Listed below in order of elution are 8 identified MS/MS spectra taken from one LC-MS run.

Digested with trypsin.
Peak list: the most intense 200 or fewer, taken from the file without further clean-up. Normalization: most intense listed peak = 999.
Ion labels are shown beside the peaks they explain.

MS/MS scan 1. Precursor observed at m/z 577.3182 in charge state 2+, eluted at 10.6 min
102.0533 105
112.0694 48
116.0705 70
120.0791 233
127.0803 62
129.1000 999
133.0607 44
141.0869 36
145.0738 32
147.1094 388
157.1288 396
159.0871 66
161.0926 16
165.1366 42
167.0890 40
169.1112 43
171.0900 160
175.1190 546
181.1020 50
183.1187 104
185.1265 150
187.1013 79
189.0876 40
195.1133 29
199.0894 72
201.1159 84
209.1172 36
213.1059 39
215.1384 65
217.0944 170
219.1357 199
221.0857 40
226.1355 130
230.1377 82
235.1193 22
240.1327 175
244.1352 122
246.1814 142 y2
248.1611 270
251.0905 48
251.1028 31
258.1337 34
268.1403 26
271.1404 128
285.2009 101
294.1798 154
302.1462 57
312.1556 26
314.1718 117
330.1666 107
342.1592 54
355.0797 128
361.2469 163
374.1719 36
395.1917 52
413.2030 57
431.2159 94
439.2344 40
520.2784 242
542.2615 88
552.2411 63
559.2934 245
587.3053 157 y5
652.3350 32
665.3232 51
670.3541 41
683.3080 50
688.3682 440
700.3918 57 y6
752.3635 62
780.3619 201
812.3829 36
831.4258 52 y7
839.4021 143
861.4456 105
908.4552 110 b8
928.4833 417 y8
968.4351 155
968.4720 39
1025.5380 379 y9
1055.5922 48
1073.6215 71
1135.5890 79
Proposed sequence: KPPMLPEDVK [0.90]
Theoretical neutral mass: 1152.6213 Da | Intensity explained: 13% | Bond coverage: 6 of 9

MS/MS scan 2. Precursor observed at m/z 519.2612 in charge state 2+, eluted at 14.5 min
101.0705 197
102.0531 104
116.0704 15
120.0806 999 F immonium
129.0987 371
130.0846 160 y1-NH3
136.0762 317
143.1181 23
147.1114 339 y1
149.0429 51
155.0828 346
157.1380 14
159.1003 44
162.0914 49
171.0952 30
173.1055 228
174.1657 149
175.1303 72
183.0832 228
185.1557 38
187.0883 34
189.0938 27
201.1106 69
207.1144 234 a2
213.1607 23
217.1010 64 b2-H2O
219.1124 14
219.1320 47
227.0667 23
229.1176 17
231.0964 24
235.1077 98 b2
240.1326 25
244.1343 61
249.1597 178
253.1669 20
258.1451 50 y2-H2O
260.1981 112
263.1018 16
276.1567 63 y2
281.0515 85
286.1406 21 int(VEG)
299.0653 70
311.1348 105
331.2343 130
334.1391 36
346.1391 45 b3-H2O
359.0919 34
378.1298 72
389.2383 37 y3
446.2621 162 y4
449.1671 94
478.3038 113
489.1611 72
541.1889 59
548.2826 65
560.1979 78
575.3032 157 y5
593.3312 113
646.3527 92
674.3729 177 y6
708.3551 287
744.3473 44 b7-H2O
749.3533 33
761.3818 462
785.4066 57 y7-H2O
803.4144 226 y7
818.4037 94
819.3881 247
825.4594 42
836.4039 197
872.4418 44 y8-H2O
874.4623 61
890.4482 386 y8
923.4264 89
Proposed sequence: FSEVEGLEK [0.99]
Theoretical neutral mass: 1036.5077 Da | Intensity explained: 37% | Bond coverage: 8 of 8

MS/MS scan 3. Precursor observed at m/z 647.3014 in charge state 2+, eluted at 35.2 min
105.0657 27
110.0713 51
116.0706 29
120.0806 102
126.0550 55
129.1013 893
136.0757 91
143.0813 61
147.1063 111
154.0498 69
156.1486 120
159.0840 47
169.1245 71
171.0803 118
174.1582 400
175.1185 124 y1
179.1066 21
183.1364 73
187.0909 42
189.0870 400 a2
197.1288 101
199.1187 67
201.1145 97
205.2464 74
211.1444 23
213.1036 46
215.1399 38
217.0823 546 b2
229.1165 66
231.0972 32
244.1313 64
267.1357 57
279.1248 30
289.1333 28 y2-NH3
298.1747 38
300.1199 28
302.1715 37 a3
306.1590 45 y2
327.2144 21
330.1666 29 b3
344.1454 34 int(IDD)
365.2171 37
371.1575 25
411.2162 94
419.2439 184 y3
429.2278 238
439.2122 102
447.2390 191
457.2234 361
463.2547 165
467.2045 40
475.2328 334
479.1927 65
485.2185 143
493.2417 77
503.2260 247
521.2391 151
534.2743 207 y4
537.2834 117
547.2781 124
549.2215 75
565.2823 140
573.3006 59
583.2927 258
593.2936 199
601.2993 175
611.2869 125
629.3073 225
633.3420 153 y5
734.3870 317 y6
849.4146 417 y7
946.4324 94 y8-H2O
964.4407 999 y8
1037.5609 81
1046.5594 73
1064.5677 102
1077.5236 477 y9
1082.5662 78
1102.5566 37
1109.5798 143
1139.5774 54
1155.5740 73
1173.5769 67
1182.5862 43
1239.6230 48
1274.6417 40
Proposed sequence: SEIDDTVDIMR [0.99]
Theoretical neutral mass: 1292.5918 Da | Intensity explained: 34% | Bond coverage: 9 of 10

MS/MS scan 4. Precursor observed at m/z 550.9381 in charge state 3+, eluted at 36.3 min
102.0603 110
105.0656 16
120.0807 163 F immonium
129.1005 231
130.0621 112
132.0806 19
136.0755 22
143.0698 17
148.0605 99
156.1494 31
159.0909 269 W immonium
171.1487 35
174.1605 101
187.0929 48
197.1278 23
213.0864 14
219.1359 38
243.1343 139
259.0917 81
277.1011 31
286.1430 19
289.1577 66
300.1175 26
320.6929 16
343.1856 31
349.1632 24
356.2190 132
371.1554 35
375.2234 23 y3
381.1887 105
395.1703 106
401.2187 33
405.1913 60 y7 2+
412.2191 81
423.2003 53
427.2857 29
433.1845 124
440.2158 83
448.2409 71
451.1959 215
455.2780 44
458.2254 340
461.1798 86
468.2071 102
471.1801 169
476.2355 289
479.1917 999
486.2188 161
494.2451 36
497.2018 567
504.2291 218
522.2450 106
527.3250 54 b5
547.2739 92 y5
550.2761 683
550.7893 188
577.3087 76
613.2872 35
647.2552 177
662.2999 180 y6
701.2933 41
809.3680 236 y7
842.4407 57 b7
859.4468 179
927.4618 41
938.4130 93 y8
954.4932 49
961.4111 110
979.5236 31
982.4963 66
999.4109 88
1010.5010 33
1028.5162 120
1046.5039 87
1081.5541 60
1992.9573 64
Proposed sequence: LKDAVWEFDGDVEK [0.90]
Theoretical neutral mass: 1649.7937 Da | Intensity explained: 14% | Bond coverage: 6 of 13

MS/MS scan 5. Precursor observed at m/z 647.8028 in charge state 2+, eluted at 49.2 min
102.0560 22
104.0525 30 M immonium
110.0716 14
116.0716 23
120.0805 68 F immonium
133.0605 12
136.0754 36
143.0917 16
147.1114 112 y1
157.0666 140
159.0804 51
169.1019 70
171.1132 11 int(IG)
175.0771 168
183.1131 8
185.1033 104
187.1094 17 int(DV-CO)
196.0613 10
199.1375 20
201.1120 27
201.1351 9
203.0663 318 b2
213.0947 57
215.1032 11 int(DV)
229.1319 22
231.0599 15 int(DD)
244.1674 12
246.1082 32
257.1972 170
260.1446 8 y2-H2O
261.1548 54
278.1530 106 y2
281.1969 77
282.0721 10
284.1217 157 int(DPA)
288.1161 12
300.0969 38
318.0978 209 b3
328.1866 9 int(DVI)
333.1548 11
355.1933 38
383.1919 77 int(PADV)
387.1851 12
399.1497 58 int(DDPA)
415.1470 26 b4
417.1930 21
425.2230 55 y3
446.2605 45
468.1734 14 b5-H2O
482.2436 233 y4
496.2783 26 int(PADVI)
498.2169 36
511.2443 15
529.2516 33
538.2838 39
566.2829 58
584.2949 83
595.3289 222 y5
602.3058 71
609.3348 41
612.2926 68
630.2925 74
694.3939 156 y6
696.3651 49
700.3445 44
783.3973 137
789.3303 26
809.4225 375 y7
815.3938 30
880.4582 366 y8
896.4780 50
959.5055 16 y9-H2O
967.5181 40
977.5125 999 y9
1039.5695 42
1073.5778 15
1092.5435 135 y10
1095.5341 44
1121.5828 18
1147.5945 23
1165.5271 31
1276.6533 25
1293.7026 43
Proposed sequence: SDDPADVIGFMK [0.99]
Theoretical neutral mass: 1293.5911 Da | Intensity explained: 61% | Bond coverage: 10 of 11
Probably mixed in: SAEEVASDIAALSSYGTIR/3 at m/z 647.33, with y5 609.33, y6 696.37, y7 783.40, b8 789.33, y8 896.48, y9 967.52

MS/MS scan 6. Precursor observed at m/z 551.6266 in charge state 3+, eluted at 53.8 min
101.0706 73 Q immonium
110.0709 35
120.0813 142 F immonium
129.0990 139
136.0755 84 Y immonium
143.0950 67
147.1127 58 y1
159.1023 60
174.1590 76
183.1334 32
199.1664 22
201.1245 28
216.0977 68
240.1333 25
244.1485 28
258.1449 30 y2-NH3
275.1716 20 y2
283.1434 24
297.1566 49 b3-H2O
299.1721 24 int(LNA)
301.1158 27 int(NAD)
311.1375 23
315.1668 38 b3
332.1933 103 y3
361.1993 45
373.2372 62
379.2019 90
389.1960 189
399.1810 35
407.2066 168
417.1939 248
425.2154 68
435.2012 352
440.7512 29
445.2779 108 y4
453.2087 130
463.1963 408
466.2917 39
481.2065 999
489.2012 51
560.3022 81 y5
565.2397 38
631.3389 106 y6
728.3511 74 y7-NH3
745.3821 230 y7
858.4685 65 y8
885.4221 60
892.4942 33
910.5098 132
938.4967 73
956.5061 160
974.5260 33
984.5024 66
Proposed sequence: VSQYFGLLNADLGQK [0.99]
Theoretical neutral mass: 1651.8570 Da | Intensity explained: 24% | Bond coverage: 9 of 14

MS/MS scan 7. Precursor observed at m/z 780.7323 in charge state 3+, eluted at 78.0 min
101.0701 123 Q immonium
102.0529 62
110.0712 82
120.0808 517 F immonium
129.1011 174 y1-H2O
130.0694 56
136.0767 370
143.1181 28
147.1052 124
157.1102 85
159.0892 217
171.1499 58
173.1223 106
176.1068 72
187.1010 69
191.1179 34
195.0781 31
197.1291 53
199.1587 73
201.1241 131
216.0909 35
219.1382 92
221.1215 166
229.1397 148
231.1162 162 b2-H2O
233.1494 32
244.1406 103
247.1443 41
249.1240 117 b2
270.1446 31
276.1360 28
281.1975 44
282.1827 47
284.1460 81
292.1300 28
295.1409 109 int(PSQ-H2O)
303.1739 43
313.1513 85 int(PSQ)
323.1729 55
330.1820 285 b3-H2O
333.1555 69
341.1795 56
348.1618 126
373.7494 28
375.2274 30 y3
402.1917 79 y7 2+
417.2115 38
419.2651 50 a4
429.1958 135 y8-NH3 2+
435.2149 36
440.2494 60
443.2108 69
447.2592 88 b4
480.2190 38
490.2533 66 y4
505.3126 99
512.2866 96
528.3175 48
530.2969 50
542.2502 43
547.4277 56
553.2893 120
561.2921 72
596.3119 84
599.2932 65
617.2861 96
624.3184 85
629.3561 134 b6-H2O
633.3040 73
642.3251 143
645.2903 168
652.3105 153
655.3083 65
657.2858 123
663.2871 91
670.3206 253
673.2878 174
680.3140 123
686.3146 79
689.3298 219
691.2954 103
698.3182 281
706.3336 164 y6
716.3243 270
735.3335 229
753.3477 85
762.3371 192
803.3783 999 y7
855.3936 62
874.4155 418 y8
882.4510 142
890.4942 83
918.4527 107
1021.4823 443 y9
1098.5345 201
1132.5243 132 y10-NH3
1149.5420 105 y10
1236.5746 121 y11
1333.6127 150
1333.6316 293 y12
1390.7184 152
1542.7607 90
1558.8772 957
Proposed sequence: FTVVSIFVNPSQFAPSEDLDK [0.99]
Theoretical neutral mass: 2339.1685 Da | Intensity explained: 35% | Bond coverage: 11 of 20

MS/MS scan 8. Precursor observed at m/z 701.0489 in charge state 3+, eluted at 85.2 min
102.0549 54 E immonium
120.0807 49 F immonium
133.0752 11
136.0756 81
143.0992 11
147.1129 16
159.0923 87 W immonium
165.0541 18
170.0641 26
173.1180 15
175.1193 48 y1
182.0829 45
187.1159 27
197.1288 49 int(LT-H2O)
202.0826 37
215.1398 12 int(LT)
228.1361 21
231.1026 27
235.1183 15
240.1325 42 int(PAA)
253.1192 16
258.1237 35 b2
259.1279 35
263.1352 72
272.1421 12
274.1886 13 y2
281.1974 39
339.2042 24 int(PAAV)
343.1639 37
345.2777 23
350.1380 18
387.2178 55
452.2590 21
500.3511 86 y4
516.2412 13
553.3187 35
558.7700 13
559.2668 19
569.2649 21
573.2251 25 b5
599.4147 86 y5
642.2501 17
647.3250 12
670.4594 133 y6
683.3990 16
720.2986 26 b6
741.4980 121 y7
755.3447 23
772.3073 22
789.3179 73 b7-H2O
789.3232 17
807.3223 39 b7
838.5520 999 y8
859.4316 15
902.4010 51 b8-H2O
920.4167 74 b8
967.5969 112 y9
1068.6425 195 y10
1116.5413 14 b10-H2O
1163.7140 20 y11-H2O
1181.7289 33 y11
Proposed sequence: WAEADFSLLTEPAAVILVR [0.99]
Theoretical neutral mass: 2100.1255 Da | Intensity explained: 73% | Bond coverage: 14 of 18